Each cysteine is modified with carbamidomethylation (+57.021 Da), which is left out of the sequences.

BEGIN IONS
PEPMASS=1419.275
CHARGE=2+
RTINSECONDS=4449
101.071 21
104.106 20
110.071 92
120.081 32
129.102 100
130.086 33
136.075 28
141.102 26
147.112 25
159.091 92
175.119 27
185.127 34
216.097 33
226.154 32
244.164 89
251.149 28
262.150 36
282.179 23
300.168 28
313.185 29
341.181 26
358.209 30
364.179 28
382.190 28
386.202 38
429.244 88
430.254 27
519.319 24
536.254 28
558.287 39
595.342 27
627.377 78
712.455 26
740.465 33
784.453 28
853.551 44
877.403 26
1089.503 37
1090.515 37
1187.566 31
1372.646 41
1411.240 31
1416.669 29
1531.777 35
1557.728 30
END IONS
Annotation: 101.071 -> imm. Q, 129.102 -> y1-H2O+, 130.086 -> y1-NH3+, 147.112 -> y1+, 226.154 -> y2-H2O+, 244.164 -> y2+, 341.181 -> y3-NH3+, 358.209 -> y3+, 386.202 -> internal-NTGL, 429.244 -> y4+, 558.287 -> y5+, 627.377 -> b6+, 740.465 -> b7+, 784.453 -> y7+, 853.551 -> b8+, 1187.566 -> y10+, 1372.646 -> y12+
Likeliest peptide: LKNTGLLLLSEVALGQCNELLEANPK [90%]
Modified residues: only the fixed ones; Molecular formula: C124H213N33O40S; Share of listed intensity explained: 45%; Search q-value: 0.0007; Stretches of unproven order: L1-L6, L9-L14, G15-Q16, C17-E19

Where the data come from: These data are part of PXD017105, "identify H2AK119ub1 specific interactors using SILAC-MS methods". The sample under study is from Homo sapiens. The proteins were cleaved with trypsin. Spectra from Q Exactive, fragmentation method HCD.